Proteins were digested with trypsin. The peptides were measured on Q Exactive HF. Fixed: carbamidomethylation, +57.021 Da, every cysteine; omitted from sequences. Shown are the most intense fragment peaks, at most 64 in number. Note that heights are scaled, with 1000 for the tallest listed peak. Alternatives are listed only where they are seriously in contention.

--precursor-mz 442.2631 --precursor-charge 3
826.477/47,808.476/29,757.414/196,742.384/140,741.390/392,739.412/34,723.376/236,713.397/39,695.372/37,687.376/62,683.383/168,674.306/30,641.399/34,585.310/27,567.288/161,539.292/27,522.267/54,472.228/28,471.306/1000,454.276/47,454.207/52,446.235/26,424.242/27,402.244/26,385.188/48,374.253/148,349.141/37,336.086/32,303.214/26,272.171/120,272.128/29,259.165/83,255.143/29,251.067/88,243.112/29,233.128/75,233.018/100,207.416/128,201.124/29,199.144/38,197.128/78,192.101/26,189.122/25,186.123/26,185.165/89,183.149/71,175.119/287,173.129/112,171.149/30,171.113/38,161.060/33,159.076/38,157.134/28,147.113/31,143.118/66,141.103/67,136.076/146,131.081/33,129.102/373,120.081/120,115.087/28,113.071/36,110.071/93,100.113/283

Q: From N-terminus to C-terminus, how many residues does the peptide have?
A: Number of residues: 12.

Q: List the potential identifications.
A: EGERLVGIPAKR [very high, 99%]

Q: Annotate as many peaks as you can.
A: int GI-CO (143.118) | a2 (159.076) | int GI (171.113) | y1 (175.119) | y2 (303.214) | y3 (374.253) | b4-H2O (454.207) | y4-NH3 (454.276) | y4 (471.306) | b5-H2O (567.288) | a7 (713.397) | b7-H2O (723.376) | b7 (741.390)

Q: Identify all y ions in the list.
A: y1, y2, y3 and y4.

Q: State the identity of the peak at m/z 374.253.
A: The ion observed at m/z 374.253 is y3. It represents the last 3 residues (AKR), charge 1+.